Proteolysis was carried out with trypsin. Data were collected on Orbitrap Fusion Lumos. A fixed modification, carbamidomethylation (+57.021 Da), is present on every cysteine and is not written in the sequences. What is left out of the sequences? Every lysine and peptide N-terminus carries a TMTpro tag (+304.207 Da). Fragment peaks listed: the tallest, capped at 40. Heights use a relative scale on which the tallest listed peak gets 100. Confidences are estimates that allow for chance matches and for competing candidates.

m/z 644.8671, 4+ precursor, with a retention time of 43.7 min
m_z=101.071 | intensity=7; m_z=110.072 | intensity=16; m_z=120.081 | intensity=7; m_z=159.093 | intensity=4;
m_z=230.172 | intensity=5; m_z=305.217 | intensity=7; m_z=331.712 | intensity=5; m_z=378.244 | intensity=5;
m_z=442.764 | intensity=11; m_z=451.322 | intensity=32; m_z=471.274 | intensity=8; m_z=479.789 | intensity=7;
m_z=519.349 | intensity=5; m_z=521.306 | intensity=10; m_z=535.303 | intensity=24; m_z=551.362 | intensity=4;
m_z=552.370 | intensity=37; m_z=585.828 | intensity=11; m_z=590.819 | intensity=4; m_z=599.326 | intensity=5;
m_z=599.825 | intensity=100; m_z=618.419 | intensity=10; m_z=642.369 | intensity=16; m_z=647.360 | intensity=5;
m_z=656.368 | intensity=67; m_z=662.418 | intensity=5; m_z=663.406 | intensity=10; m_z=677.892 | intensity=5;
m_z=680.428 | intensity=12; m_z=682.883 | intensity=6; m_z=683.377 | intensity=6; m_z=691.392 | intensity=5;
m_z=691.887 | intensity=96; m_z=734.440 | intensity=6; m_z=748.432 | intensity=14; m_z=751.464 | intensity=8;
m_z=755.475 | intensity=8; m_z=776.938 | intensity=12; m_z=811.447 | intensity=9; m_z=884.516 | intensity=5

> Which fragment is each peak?
- imm(Q), 101.07
- imm(H), 110.07
- tag ion, 305.22
- y(3)-H2O(2+), 331.71
- b(4)(2+), 378.24
- b(5)(2+), 442.76
- y(1), 451.32
- b(6)(2+), 471.27
- b(2), 519.35
- b(7)(2+), 535.30
- y(2), 552.37
- b(8)-H2O(2+), 590.82
- b(8)(2+), 599.83
- b(3), 618.42
- b(9)-H2O(2+), 647.36
- b(9)(2+), 656.37
- y(3)-H2O, 662.42
- y(3)-NH3, 663.41
- y(3), 680.43
- b(10)-H2O(2+), 682.88
- b(10)-NH3(2+), 683.38
- b(10)(2+), 691.89
- y(4)-NH3, 734.44
- b(11)(2+), 748.43
- y(4), 751.46
- b(4), 755.48
- b(12)(2+), 776.94
- b(5), 884.52

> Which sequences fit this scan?
* LTVHEGQELALGCLAQTK (0.99)